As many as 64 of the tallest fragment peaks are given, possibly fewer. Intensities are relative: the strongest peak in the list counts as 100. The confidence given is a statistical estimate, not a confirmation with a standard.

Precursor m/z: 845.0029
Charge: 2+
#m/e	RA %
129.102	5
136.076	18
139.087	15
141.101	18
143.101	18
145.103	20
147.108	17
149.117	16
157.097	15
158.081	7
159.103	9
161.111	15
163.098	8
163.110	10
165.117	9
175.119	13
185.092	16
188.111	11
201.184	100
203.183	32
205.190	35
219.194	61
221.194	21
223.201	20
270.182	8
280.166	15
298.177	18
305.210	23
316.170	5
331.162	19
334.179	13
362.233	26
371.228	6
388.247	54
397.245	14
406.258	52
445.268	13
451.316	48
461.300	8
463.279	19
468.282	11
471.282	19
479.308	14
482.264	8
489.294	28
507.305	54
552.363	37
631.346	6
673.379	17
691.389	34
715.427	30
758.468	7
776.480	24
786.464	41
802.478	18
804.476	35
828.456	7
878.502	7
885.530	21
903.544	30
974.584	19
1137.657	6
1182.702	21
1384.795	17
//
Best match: [iTRAQ8plex]-TTPSIVAYTK[iTRAQ8plex]
Chance of being right: 99%
Close rivals: none
Modifications: an iTRAQ 8-plex tag on the N-terminus and an iTRAQ 8-plex tag on K10; Formula: C63[13C]14H129N17[15N]2O22; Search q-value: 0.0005; Taxon: Phaeodactylum tricornutum; Precursor neutral mass: 1687.991 Da
Ions assigned: 451.316 y(1); 552.363 y(2); 715.427 y(3); 786.464 y(4); 885.530 y(5); 1182.702 y(8); 406.258 b(1); 507.305 b(2); 691.389 b(4); 804.476 b(5); 903.544 b(6); 974.584 b(7); 1137.657 b(8); 489.294 b(2)-H2O; 673.379 b(4)-H2O; 479.308 a(2); 776.480 a(5); 280.166 internal PSI-H2O; 298.177 internal PSI; 371.228 internal SIVA; 397.245 internal PSIV; 468.282 internal PSIVA; 631.346 internal PSIVAY; 136.076 Imm-Y; 305.210 cleaved tag

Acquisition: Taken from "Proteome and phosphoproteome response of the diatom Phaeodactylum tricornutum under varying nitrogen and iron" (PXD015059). This sample is of Phaeodactylum tricornutum origin. Experimental condition: material: cells. Cleavage enzyme: trypsin. The instrument used was LTQ Orbitrap Velos.